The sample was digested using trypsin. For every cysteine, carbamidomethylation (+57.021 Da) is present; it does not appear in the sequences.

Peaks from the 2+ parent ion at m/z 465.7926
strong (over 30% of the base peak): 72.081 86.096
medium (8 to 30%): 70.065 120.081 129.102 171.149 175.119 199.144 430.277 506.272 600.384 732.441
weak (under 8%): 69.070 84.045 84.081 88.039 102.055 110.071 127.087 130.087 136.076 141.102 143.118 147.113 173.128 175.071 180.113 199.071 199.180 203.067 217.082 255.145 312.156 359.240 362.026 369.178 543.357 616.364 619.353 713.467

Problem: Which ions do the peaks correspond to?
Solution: 175.12 [y1+ +R], 506.27 [y4+ +YAP], 619.35 [y5+ +I], 732.44 [y6+ +L], 199.14 [b2+ +VV], 255.15 [y2-NH3+], 171.15 [a2+], 70.07 [immonium P], 72.08 [immonium V], 86.10 [immonium L/I], 136.08 [immonium Y]

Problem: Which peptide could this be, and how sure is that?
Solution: VVLIYAPR (0.99)
Another precursor seems to contribute: ESIGIAALR (2+, m/z 465.27): 217.08 [b2+], 359.24 [y3+], 430.28 [y4+], 600.38 [y6+], 713.47 [y7+]